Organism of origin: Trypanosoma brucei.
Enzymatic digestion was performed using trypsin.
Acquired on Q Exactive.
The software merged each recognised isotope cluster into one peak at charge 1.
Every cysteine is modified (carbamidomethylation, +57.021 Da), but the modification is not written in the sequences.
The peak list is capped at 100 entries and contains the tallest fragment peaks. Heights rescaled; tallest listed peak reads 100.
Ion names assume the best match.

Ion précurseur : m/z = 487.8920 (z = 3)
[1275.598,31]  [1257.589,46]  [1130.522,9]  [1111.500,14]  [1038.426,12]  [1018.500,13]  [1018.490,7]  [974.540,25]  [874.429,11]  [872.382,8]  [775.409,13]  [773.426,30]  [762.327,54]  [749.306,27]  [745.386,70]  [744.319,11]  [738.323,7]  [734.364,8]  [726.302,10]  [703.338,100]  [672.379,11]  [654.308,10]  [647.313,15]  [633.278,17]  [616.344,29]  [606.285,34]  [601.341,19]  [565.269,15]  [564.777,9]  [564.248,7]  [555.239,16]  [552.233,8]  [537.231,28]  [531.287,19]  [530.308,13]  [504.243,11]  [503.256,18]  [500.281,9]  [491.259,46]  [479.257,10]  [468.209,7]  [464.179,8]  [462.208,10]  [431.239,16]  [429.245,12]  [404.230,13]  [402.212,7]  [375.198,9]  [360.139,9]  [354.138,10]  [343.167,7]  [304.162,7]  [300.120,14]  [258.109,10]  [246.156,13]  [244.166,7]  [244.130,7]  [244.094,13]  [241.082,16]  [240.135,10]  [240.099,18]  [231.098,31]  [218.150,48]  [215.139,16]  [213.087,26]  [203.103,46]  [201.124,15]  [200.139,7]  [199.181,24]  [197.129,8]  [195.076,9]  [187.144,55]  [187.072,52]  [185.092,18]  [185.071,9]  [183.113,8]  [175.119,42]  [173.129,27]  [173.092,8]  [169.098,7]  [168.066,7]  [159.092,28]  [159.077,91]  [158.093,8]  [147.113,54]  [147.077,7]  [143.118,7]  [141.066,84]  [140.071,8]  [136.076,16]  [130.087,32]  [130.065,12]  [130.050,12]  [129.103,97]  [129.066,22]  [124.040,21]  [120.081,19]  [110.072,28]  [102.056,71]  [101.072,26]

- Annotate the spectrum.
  [(147.11, "y1 +K"), (218.15, "y2 +A"), (404.23, "y3 +W"), (647.31, "y5 +DQ"), (775.41, "y6 +K"), (1018.49, "y8 +NE"), (1275.60, "y10 +EQ"), (187.07, "b2 +GE"), (129.10, "y1-H2O"), (130.09, "y1-NH3"), (200.14, "y2-H2O"), (201.12, "y2-NH3"), (564.78, "y9-H2O^2"), (565.27, "y9-NH3^2"), (1257.59, "y10-H2O"), (159.08, "a2"), (101.07, "imm. Q"), (102.06, "imm. E"), (159.09, "imm. W")]

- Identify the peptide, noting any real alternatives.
  GEEQNEKDQWAK, probability 99%